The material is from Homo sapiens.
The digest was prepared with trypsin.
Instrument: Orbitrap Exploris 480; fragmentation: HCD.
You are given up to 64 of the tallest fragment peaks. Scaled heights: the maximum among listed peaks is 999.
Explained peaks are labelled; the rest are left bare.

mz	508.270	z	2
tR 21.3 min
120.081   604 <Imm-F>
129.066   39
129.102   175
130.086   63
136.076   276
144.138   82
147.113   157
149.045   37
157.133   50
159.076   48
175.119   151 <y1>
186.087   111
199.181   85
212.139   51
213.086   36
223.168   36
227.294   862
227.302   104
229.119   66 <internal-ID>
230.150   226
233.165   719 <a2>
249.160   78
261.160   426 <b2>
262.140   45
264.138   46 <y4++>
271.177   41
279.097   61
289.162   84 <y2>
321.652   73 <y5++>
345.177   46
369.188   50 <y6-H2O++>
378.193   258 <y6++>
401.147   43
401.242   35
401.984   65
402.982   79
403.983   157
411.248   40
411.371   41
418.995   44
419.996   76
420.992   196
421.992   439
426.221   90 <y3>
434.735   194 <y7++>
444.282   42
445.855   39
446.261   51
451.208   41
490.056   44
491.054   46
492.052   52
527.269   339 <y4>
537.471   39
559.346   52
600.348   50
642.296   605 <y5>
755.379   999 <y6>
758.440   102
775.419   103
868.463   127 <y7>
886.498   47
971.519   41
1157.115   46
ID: FLIDTHNR, probability 0.99
Formula: C45H70N14O13 | Theoretical neutral mass: 1014.5247 Da | Explained intensity: 51% | Neutral mass: 1014.525 Da | Order not fixed by the main ion series: none